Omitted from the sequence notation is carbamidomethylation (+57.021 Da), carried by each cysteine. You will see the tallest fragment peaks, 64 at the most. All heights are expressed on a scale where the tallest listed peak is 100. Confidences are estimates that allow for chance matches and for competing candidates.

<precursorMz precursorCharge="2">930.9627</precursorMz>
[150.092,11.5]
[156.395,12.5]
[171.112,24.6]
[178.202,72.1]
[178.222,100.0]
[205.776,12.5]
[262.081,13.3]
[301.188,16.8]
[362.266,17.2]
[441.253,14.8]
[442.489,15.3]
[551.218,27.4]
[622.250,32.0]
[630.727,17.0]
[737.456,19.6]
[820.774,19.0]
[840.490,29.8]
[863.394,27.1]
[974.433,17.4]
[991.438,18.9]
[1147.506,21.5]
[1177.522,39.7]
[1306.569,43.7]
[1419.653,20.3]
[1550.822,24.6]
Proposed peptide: VALGTLEWQLQACEDK - secure
Modified residues: only the fixed ones
Elemental formula: C81H129N21O27S
Calculated mass: 1859.9087 Da
Mass error: +1.1 ppm
Matched intensity: 38%
Cleavages seen: 8 of 15
Measured neutral mass: 1859.911 Da
Peak annotations:
b2	171.112
y4	551.218
y5	622.250
y7	863.394
y8-NH3	974.433
y8	991.438
y9	1177.522
y10	1306.569
y11	1419.653

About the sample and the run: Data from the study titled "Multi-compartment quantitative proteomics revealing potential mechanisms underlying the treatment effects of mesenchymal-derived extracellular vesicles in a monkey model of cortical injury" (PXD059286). Sampled organism(s): Macaca mulatta. The sample: material: depleted plasma; health: cortical injury of primary motor cortex; time: 14 days after injury (before second infusion). Protease: trypsin. Fragmentation by HCD; spectra measured on Orbitrap Fusion Lumos.